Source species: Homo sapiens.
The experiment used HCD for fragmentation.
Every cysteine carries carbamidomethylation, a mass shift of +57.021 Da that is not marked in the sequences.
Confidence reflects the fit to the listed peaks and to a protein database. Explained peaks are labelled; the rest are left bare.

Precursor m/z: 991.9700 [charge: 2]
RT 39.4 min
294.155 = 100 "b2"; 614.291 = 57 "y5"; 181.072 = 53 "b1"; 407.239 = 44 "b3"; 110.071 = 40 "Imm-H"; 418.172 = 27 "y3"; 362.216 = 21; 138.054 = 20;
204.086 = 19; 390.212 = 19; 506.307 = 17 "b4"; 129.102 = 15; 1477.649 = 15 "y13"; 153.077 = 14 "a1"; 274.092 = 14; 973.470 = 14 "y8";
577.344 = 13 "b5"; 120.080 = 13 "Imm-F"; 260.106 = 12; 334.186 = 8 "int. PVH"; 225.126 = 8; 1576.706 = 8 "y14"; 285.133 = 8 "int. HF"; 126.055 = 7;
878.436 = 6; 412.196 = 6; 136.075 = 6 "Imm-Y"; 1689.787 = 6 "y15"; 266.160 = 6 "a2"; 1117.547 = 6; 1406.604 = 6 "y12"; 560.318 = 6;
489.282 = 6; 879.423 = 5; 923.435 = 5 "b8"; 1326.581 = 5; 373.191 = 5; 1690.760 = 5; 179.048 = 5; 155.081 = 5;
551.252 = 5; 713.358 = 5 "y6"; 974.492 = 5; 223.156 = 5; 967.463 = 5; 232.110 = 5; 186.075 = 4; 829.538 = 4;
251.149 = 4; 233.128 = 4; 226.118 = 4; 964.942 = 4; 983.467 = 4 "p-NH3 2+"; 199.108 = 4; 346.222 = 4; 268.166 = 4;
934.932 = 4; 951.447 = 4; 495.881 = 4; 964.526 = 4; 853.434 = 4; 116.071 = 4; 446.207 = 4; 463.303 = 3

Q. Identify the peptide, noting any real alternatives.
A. (+43.01)-HIIVACEGSPYVPVHFD
Match confidence: probable

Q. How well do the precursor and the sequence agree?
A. Theory gives m/z 991.9751; the error is then -5.1 ppm.